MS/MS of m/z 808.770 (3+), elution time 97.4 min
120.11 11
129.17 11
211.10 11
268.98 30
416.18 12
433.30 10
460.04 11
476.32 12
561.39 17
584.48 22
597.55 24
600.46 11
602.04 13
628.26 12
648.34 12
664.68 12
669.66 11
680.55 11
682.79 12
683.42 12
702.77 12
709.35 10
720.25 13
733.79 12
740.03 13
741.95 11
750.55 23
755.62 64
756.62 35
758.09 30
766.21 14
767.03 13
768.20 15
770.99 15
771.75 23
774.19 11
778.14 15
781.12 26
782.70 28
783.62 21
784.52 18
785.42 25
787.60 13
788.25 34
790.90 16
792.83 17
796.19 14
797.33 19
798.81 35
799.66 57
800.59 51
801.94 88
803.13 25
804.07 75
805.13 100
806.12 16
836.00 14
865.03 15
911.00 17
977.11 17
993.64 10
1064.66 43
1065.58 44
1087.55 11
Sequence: NATFPGVIGEM(ox)VQPIVPAVLEAR
ID confidence: 0.60
Other candidates: none of these (0.40)
Measured neutral mass: 2423.288 Da
Assignments: 120.11: Imm-F; 720.25: y13++; 755.62: y7; 756.62: y7 iso1; 1064.66: y10

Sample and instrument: The material is from Methylorubrum extorquens PA1. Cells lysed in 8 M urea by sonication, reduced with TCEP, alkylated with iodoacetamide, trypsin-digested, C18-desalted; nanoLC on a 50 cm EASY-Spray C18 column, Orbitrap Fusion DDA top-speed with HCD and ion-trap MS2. Sample conditions: strain: PA1; material: bacterial cells; setting: in planta (Arabidopsis thaliana phyllosphere). Protease used: trypsin. Fragmentation by HCD; spectra measured on Orbitrap Fusion. Fragment tolerance: 0.5 m/z.